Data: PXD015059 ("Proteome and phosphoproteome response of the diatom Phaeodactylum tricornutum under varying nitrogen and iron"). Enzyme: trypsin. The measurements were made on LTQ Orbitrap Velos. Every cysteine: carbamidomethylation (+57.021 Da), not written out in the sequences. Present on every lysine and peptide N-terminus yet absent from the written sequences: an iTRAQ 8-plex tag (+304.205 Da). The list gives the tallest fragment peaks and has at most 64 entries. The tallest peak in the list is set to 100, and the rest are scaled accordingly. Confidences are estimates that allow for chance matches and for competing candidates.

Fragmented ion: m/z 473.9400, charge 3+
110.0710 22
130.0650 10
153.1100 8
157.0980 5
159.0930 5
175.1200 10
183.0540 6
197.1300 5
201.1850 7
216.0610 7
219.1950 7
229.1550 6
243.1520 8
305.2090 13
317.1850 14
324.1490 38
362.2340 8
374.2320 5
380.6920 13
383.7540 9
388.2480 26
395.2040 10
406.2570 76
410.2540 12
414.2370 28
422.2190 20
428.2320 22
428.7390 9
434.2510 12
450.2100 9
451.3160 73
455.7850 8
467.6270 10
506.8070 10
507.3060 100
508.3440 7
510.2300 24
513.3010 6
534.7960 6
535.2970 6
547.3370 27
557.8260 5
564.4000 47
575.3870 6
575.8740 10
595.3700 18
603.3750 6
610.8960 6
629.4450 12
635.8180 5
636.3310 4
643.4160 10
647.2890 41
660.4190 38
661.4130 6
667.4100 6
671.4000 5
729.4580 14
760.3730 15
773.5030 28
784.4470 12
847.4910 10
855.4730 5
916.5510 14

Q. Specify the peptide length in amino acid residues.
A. Its length is 9 residues.

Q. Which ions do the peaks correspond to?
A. 406.2570: a1, 647.2890: y5, 660.4190: b3, 324.1490: y5++, 773.5030: b4, 547.3370: b2, 510.2300: y4, 428.2320: y7-H2O++, 110.0710: imm H, 760.3730: y6, 380.6920: y6++, 434.2510: b1, 175.1200: y1, 395.2040: y3, 455.7850: b5++, 513.3010: b6++

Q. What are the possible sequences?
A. ELLLHDYGR
How sure: probable, 90%